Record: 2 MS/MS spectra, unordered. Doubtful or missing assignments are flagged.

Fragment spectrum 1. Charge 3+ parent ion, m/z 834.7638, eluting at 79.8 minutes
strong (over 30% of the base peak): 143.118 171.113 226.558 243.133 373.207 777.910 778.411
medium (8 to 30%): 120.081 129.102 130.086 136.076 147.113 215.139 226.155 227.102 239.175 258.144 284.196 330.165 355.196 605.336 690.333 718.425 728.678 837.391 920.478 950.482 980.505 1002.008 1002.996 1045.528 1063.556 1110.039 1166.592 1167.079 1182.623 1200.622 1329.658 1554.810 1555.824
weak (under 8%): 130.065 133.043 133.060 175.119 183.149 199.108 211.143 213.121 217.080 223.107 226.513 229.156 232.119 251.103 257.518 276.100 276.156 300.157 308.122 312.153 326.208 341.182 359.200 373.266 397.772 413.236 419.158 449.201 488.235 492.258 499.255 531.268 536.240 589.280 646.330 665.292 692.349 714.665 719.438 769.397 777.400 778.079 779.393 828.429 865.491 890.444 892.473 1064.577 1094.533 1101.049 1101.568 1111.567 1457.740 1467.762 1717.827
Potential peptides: {"GILESYGLDPKEHLIFTTDPEK": "50%", "GLLESYGLDPKEHLIFTTDPEK": "50%"}
The sequence fits with Ile and with Leu.
What each peak is (first sequence):
- immonium F, 120.081
- y1-H2O, 129.102
- y1-NH3, 130.086
- immonium Y, 136.076
- a2, 143.118
- y1, 147.113
- b2, 171.113
- internal PE-CO, 199.108
- internal LE-CO, 215.139
- internal ES, 217.080
- internal SY-CO, 223.107
- internal PK, 226.155
- internal PE, 227.102
- internal LE, 243.133
- internal SY, 251.103
- y2-H2O, 258.144
- y2, 276.156
- b3, 284.196
- internal SYG, 308.122
- internal LES-H2O, 312.153
- internal LES, 330.165
- internal DPK, 341.182
- y3-H2O, 355.196
- y3, 373.207
- b4, 413.236
- internal YGLD, 449.201
- y4, 488.235
- internal PKEH, 492.258
- y5, 589.280
- internal PKEHL, 605.336
- y6, 690.333
- internal PKEHLI, 718.425
- y13-NH3^2, 769.397
- y13^2, 777.910
- y13^2 isotope, 778.411
- y7, 837.391
- y16^2, 920.478
- y8, 950.482
- y17^2, 1002.008
- b10, 1045.528
- y9, 1063.556
- y19-H2O^2, 1101.049
- y19^2, 1110.039
- y20^2, 1166.592
- y10-H2O, 1182.623
- y10, 1200.622
- y11, 1329.658
- y12, 1457.740
- y13, 1554.810
- y13 isotope, 1555.824

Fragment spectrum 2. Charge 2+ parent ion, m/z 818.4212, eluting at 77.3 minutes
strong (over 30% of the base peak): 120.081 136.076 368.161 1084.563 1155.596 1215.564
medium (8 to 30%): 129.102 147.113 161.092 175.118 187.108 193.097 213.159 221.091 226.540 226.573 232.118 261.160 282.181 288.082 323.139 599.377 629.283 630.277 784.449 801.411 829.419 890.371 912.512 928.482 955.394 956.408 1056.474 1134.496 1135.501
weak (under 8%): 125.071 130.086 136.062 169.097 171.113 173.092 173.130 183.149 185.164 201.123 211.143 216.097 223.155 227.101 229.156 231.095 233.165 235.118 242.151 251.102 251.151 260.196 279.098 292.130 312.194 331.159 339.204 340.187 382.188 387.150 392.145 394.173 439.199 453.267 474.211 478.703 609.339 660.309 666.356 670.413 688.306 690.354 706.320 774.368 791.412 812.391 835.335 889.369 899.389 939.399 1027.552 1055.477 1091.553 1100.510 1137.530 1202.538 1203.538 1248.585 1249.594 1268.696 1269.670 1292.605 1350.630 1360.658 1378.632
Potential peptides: {"GYFLAGDGANAPELIK": "75%", "GYFLAGDGANAPELLK": "25%"}
The sequence fits with Ile and with Leu.
What each peak is (first sequence):
- immonium F, 120.081
- y1-H2O, 129.102
- y1-NH3, 130.086
- immonium Y, 136.076
- y1, 147.113
- internal AP, 169.097
- a2, 193.097
- b2, 221.091
- internal PE, 227.101
- internal FL-CO, 233.165
- internal LAG, 242.151
- y2, 260.196
- internal FL, 261.160
- internal PEL, 340.187
- b3, 368.161
- internal PELI, 453.267
- y5, 599.377
- y6, 670.413
- b7-H2O, 706.320
- y7, 784.449
- y9, 912.512
- y10, 1027.552
- y11, 1084.563
- y12, 1155.596
- y13, 1268.696

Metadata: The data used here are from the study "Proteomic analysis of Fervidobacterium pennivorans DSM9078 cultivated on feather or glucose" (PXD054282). The biological material was derived from Fervidobacterium pennivorans DSM 9078. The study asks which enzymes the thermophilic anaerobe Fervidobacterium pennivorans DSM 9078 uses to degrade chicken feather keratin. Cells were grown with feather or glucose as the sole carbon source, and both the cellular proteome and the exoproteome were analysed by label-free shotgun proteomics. Proteins were extracted by bead-beating, briefly run into SDS-PAGE as a single band, alkylated and digested with trypsin. Peptides were analysed on an Orbitrap Exploris 480 in data-dependent mode and quantified by spectral counting. Conditions of this sample: strain: DSM 9078; genome: CP003260. Enzyme used for proteolysis: trypsin. Instrument for these spectra: Orbitrap Exploris 480.